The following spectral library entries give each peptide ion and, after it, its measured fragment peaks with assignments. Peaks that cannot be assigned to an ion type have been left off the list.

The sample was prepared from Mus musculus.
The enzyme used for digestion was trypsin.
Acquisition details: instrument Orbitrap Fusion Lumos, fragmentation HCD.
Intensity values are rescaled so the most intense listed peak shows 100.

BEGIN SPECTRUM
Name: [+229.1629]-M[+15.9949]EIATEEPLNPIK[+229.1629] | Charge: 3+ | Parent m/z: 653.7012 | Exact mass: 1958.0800
# m/z (Th)	Intensity	label
183.149	24	internal PL-CO
211.144	12	internal PL
228.135	3	internal LN
230.170	15	whole tag
231.097	4	internal TE
241.082	3	internal EE-H2O
259.093	5	internal EE
293.710	14	y3^2+
325.187	15	internal PLN
350.732	2	y4^2+
376.276	55	y1
377.206	3	b1
442.250	7	b2-CH4SO
489.360	21	y2
506.249	13	b2
555.334	11	b3-CH4SO
568.403	3	y3-H2O
586.413	100	y3
591.337	3	a3
619.332	19	b3
626.371	14	b4-CH4SO
683.430	6	y4-NH3
690.370	26	b4
700.456	27	y4
727.419	10	b5-CH4SO
773.406	14	b5-H2O
791.417	16	b5
813.540	5	y5
856.461	24	b6-CH4SO
892.463	3	a6
902.449	5	b6-H2O
910.593	7	y6
920.460	25	b6
985.503	40	b7-CH4SO
1021.507	6	a7
1031.490	3	b7-H2O
1049.502	52	b7
1082.555	3	b8-CH4SO
1195.639	3	b9-CH4SO
1259.642	2	b9
1309.683	2	b10-CH4SO
END SPECTRUM
Conf.: confident

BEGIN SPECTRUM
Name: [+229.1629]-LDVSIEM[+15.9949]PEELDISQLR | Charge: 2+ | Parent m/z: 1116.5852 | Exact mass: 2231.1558
# m/z (Th)	Intensity	label
158.092	4	y1-NH3
175.119	17	y1
201.123	4	internal SI
227.102	4	internal PE
229.118	3	internal LD
230.170	31	whole tag
242.150	3	internal QL
271.177	5	y2-NH3
315.259	12	a1
343.254	13	b1
356.145	6	internal PEE
458.281	66	b2
503.293	4	y4
529.354	5	a3
557.350	17	b3
584.256	8	internal PEELD
616.378	58	y5
626.369	8	b4-H2O
644.382	33	b4
714.378	4	y6-NH3
729.472	12	a5
731.405	4	y6
739.456	6	b5-H2O
757.465	24	b5
844.489	11	y7
858.514	8	a6
886.508	40	b6
955.520	4	y8-H2O
969.545	21	b7-CH4SO
973.531	12	y8
1033.542	8	b7
1084.586	100	precursor-CH4SO^2+
1195.642	4	b9-CH4SO
1199.625	32	y10
1282.663	30	y11-CH4SO
1324.682	3	b10-CH4SO
1411.706	22	y12-CH4SO
1524.792	9	y13-CH4SO
1552.793	16	b12-CH4SO
1611.820	26	y14-CH4SO
1710.889	24	y15-CH4SO
1825.916	12	y16-CH4SO
END SPECTRUM
Conf.: confident

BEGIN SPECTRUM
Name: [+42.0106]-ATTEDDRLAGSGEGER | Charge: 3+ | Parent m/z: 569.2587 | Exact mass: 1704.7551
# m/z (Th)	Intensity	label
158.092	8	y1-NH3
175.108	10	internal TT-CO
175.119	33	y1
185.092	13	internal TT-H2O
187.071	8	internal GE
197.092	15	b2-H2O
203.103	12	internal TT
215.103	5	b2
298.140	13	b3-H2O
344.157	9	y3-NH3
361.183	29	y3
490.226	8	y4
507.752	7	y10-NH3^2+
516.204	7	internal EDDR
516.265	44	y10^2+
547.247	23	y5
564.773	8	y11-H2O^2+
573.778	100	y11^2+
631.292	50	y12^2+
634.279	13	y6
673.291	7	b13^2+
686.808	29	y13-H2O^2+
691.300	63	y7
695.813	79	y13^2+
737.331	8	y14-H2O^2+
746.337	61	y14^2+
762.337	46	y8
787.856	7	y15-H2O^2+
796.861	18	y15^2+
831.348	11	b7
875.421	30	y9
END SPECTRUM
Conf.: confident

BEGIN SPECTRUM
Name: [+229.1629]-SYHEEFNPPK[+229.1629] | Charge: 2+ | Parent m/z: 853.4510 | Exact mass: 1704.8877
# m/z (Th)	Intensity	label
230.170	54	whole tag
267.109	6	internal HE
289.207	6	a1
301.130	6	internal YH
317.202	26	b1
376.276	56	y1
378.141	3	internal HEE-H2O
396.152	3	internal HEE
430.172	4	internal YHE
438.209	10	b5^2+
452.271	16	a2
462.255	4	b2-H2O
473.329	39	y2
480.266	31	b2
511.743	4	b6^2+
552.371	9	y3-H2O
568.765	6	b7^2+
570.382	100	y3
589.330	19	a3
617.325	31	b3
667.398	6	y4-NH3
684.424	15	y4
718.372	12	a4
746.367	38	b4
831.492	9	y5
844.445	4	precursor-H2O^2+
847.415	14	a5
875.409	44	b5
960.535	9	y6
994.483	20	a6
1022.478	25	b6
1089.578	8	y7
1108.526	13	a7
1118.509	7	b7-H2O
1119.495	4	b7-NH3
1136.520	64	b7
1226.639	5	y8
1233.575	6	b8
END SPECTRUM
Conf.: confident

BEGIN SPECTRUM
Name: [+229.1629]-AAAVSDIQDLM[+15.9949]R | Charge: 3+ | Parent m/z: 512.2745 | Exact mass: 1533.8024
# m/z (Th)	Intensity	label
158.092	8	y1-NH3
175.119	34	y1
230.170	33	whole tag
273.212	18	a1
301.207	42	b1
371.240	25	y3-CH4SO
372.244	34	b2
415.287	9	a3
443.282	100	b3
486.267	29	y4-CH4SO
542.350	38	b4
550.265	14	y4
611.371	9	b5-H2O
614.325	49	y5-CH4SO
629.382	10	b5
678.323	18	y5
726.398	9	b6-H2O
727.409	14	y6-CH4SO
744.409	97	b6
842.436	8	y7-CH4SO
929.468	10	y8-CH4SO
END SPECTRUM
Conf.: confident

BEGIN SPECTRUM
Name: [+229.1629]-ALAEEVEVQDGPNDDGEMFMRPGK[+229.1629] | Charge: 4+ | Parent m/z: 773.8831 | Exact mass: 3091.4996
# m/z (Th)	Intensity	label
120.080	5	immonium F
201.123	4	internal EV-CO
211.107	3	internal EV-H2O
228.134	4	internal VQ
229.118	6	internal EV
230.170	15	whole tag
244.092	5	internal QD
273.212	4	a1
301.207	8	b1
376.275	6	y1
414.291	11	b2
485.329	17	b3
530.350	24	y3
548.304	6	y7^2+
586.377	3	a4
614.371	36	b4
641.336	33	y9^2+
641.837	35	y9^2+ M+1
669.425	4	y4-NH3
698.849	15	y10^2+
699.351	19	y10^2+ M+1
715.419	9	a5
743.414	100	b5
756.363	7	y11^2+
756.864	11	y11^2+ M+1
800.464	3	y5-NH3
804.871	4	y12-NH3^2+
805.374	5	y12-NH3^2+ M+1
813.383	6	y12^2+
813.885	9	y12^2+ M+1
814.486	3	a6
842.482	35	b6
861.910	11	y13^2+
862.412	22	y13^2+ M+1
881.914	4	y14-NH3^2+
890.421	20	y14^2+
890.922	37	y14^2+ M+1
943.528	5	a7
947.934	7	y15^2+
948.436	12	y15^2+ M+1
971.524	58	b7
1003.458	4	y16-NH3^2+
1003.954	8	y16-NH3^2+ M+1
1070.594	8	b8
1095.603	3	y7
1281.664	4	y9
1282.666	4	y9 M+1
END SPECTRUM
Conf.: confident